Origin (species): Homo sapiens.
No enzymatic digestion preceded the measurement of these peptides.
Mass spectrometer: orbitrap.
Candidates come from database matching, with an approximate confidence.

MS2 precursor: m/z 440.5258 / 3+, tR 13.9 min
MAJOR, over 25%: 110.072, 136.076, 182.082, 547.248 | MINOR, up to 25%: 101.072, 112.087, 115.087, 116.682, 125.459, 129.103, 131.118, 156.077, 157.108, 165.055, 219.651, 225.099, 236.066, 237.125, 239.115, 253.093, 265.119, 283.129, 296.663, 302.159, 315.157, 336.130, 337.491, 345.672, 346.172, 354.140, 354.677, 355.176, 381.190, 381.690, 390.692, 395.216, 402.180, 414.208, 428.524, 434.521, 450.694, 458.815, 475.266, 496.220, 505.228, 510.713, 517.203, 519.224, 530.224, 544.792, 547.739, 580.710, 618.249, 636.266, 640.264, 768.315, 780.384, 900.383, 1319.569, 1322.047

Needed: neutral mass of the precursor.
1318.556 Da; that is (m/z − 1.00728) times 3.

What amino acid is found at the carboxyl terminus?
Tyrosine, written Y.

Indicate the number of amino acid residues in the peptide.
Residue count: 11.

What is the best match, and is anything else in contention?
1. RTSSDHTDHTY: 0.99

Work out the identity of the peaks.
182.082 = y1, 283.129 = y2, 636.266 = y5, 547.248 = b5, 900.383 = b8, 450.694 = b8^2, 519.224 = b9^2, 265.119 = y2-H2O, 402.180 = y3-H2O, 517.203 = y4-H2O, 618.249 = y5-H2O, 414.208 = b4-H2O, 530.224 = b5-NH3, 510.713 = b9-NH3^2, 434.521 = precursor-H2O^3, 1319.569 = precursor, 225.099 = internal DH-CO, 239.115 = internal HT, 253.093 = internal DH, 336.130 = internal DHT-H2O, 354.140 = internal DHT, 110.072 = Imm-H, 112.087 = Imm-R-NH3, 136.076 = Imm-Y